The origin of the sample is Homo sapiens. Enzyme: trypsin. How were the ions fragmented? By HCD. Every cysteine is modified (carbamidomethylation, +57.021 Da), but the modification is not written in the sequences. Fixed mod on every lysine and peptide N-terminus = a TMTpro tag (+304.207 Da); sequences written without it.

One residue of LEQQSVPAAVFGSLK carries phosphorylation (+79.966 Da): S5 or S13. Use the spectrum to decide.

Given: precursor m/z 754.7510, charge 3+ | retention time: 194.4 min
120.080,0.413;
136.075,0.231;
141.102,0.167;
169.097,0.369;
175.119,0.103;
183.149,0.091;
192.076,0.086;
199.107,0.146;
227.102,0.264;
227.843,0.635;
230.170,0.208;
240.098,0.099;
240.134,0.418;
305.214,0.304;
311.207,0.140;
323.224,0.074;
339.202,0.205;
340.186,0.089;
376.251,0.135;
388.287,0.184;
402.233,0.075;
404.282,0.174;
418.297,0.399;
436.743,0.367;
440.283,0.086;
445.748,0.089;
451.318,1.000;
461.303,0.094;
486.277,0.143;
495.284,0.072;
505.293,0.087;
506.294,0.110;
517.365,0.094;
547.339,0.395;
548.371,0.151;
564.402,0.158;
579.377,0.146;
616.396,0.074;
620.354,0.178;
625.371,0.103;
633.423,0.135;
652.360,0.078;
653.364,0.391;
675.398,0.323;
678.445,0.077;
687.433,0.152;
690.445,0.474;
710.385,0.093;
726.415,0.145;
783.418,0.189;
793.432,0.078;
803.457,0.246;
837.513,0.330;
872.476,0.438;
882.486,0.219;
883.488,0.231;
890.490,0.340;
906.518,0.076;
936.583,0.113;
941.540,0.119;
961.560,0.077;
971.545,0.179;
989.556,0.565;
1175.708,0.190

Site: S13. Peptide: LEQQSVPAAVFGS[Phospho]LK. The assignment to S13 agrees with b5 at 890.490 and b6 at 989.556, while the assignment to S5 does not.

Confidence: 99%
Assigned peaks:
y1: 451.318
b6: 989.556
y4-H3PO4: 690.445
b5-H2O: 872.476
int(PAA): 240.134
imm F: 120.080
b1: 418.297
b2: 547.339
int(PA): 169.097
b5: 890.490
y5-H3PO4: 837.513
b3: 675.398
whole tag: 305.214
b4: 803.457
int(VPAA): 339.202
y9-H3PO4: 1175.708
b6-H2O: 971.545
int(PA-CO): 141.102
y2: 564.402
y3-H3PO4: 633.423
y6-H3PO4: 936.583
a6: 961.560